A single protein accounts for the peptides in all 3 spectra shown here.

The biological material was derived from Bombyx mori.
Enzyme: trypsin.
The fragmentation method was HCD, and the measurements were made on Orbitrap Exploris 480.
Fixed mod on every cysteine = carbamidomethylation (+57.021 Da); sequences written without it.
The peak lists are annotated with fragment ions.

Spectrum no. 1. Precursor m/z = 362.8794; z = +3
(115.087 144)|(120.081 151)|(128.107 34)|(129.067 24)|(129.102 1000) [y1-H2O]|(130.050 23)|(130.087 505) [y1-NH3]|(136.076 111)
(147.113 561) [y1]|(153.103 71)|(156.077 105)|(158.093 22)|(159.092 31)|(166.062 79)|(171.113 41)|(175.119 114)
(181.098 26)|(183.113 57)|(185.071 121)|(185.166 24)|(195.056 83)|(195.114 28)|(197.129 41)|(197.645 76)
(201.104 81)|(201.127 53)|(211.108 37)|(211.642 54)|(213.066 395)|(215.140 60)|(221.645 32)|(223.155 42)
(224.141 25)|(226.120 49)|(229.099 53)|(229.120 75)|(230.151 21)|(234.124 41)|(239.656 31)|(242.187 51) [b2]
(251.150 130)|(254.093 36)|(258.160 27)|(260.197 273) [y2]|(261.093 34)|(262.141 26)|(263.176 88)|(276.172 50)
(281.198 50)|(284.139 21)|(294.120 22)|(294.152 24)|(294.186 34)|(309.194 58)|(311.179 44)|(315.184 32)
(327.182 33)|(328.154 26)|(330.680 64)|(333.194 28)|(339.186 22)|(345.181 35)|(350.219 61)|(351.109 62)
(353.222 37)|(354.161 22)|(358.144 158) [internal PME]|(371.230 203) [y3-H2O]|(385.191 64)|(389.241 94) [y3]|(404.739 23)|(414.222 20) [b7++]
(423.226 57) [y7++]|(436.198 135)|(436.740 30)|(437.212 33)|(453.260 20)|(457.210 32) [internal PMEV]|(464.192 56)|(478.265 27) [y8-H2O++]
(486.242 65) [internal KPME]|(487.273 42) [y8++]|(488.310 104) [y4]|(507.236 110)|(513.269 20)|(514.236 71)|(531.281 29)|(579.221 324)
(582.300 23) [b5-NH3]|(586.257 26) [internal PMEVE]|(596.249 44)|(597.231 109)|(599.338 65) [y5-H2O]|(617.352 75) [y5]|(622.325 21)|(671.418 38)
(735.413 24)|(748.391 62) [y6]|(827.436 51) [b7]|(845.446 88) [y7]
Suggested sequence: LKPMEVELK [99%]

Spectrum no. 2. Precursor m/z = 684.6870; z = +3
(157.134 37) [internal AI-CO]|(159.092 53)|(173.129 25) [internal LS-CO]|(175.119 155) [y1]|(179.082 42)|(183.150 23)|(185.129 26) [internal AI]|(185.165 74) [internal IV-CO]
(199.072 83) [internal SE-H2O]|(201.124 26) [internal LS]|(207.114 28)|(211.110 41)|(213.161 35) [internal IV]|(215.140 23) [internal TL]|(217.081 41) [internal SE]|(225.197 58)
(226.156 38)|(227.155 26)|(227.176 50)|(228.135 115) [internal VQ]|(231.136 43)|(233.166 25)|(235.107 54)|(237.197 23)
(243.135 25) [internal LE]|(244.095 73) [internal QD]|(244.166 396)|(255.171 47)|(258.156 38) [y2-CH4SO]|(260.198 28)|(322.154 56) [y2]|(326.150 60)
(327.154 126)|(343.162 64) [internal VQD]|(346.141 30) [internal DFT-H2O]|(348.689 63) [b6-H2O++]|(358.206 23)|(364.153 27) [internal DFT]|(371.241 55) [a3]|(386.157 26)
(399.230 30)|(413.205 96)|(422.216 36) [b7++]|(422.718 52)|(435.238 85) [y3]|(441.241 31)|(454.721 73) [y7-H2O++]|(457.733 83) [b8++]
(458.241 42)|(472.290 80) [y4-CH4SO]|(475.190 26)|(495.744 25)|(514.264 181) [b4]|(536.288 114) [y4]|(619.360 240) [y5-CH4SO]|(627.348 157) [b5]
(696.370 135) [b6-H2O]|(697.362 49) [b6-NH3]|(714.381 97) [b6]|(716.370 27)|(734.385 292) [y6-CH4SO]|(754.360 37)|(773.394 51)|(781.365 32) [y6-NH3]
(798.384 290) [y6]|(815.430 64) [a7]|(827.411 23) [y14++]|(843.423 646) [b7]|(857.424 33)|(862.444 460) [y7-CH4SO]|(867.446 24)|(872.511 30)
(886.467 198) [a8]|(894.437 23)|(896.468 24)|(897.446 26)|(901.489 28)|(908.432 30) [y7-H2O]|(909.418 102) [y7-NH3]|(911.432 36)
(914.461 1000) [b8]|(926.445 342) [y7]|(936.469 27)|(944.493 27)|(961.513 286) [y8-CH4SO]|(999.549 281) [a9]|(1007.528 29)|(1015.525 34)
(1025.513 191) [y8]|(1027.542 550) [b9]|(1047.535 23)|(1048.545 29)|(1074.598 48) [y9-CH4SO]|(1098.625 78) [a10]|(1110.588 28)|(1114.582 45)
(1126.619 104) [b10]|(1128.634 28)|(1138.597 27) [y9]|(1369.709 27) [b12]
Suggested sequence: RLEDLSEAIVQDFTLM[Oxidation]R [99%]

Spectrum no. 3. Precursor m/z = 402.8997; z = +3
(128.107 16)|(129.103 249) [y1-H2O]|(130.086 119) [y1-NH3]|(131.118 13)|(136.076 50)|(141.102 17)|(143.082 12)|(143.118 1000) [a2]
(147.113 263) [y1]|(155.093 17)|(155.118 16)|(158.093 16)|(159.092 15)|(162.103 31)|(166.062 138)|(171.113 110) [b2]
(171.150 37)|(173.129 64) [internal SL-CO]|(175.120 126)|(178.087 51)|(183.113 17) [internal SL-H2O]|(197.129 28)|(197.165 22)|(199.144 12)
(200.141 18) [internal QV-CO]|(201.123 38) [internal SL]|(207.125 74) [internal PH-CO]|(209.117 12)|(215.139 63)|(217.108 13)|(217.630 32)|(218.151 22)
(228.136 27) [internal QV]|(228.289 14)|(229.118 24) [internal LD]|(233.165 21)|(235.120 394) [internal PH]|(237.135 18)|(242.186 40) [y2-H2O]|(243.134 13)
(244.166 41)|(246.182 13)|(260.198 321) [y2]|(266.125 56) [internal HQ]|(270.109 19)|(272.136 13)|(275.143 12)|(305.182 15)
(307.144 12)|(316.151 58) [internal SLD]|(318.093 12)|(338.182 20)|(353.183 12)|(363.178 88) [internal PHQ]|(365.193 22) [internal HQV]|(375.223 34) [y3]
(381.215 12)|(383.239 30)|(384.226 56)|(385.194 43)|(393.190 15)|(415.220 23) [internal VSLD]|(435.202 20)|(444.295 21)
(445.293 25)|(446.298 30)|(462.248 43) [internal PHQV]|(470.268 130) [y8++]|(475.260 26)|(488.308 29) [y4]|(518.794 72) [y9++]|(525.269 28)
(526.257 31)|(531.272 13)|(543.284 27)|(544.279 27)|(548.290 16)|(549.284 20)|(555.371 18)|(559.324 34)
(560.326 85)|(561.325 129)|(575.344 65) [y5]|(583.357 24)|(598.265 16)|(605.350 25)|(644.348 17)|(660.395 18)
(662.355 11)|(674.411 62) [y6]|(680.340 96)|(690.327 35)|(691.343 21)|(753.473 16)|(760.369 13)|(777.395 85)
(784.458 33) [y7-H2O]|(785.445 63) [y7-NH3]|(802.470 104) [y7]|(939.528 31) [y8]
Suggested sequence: GIPHQVSLDIK [99%]

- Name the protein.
  Transmembrane trafficking protein (Q1HQA9).

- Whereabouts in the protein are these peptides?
  GIPHQVSLDIK (103-113), LKPMEVELK (130-138), RLEDLSEAIVQDFTLMR (139-155).

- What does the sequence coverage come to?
  Covered: 37 of 205 residues = 18%.